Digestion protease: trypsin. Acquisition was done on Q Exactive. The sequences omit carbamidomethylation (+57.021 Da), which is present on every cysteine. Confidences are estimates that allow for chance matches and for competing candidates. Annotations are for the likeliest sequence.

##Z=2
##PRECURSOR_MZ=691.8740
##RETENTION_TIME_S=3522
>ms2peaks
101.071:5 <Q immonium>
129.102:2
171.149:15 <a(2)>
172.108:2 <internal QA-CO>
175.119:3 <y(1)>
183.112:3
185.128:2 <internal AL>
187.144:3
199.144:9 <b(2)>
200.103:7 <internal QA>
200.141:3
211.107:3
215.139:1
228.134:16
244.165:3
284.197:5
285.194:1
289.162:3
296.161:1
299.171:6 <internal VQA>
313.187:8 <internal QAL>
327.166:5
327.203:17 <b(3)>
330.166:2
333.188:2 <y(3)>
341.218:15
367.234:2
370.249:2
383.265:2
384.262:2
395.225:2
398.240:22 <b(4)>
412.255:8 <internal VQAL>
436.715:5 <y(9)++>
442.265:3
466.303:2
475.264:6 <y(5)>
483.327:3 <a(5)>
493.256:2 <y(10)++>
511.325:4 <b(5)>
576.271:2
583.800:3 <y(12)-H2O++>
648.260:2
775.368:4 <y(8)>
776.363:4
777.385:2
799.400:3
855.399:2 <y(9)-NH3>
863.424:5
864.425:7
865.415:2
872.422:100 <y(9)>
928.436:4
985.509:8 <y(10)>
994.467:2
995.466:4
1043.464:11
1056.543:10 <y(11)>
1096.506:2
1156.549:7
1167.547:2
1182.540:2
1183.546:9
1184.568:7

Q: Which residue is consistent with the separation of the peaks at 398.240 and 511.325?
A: Gap 113.085: leucine or isoleucine (L/I), residue mass 113.084.

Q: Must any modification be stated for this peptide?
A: Negative.

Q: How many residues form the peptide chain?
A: Residues: 14.

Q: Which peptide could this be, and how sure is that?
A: {"VVQALPGQDAASAR": "secure, 99%"}
Likely co-fragmented peptide: LNIDENQDTPPK [z=2] - 228.134 [b(2)], 244.165 [y(2)], 341.218 [b(3)], 442.265 [y(4)], 799.400 [y(7)], 928.436 [y(8)], 1043.464 [b(9)], 1156.549 [y(10)]